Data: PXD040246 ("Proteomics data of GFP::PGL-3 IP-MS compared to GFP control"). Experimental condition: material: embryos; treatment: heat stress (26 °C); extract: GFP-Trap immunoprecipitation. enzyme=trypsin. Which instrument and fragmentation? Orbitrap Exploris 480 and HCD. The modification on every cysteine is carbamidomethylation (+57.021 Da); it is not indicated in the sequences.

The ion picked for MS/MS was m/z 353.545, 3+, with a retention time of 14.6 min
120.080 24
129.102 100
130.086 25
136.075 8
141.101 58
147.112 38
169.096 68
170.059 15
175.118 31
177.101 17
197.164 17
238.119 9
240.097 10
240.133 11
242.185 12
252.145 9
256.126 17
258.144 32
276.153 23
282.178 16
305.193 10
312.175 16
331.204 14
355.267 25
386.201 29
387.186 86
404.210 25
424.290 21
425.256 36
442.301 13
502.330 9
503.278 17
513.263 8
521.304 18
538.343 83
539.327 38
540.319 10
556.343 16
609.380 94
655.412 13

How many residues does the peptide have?
The peptide is 9 residues long.

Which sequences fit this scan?
KLLSNVQEK
Probability: 99%
Other contenders: -

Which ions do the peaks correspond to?
- 129.102: y1-H2O
- 130.086: y1-NH3
- 147.112: y1
- 242.185: b2
- 252.145: y4++
- 258.144: y2-H2O
- 276.153: y2
- 355.267: b3
- 386.201: y3-H2O
- 387.186: y3-NH3
- 404.210: y3
- 424.290: b4-H2O
- 442.301: b4
- 503.278: y4
- 556.343: b5
- 655.412: b6